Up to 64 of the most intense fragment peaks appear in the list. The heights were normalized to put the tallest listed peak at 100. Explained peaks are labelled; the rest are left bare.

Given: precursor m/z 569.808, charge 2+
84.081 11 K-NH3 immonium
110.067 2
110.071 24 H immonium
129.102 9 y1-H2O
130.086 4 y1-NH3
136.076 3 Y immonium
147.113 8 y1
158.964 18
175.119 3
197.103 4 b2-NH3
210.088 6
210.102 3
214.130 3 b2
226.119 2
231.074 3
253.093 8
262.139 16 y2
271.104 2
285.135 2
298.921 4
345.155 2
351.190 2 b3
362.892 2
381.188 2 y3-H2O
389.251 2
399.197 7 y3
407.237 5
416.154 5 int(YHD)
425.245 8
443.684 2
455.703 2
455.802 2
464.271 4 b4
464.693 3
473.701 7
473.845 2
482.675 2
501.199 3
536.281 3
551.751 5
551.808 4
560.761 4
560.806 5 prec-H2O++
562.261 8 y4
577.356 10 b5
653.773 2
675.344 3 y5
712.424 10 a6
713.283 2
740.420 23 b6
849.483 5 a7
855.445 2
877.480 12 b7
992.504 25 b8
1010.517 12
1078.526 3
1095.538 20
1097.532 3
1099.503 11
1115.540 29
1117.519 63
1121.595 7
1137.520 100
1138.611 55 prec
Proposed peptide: GRHILYHDK
Reliability: confident, 99%
Not ruled out: nothing close
Modifications: none | Elemental formula: C51H79N17O13 | Matched intensity: 41% | Bond coverage: 7 of 8 | Protein: NADH-quinone oxidoreductase subunit I (nuoI, A0A2K5AP95) | Order not fixed by the main ion series: G1-R2

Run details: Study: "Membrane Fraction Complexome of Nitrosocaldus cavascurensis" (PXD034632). The sample was taken from Candidatus Nitrosocaldus cavascurensis. Protease used: trypsin. Spectra were acquired on Q Exactive HF. The software merged each recognised isotope cluster into one peak at charge 1.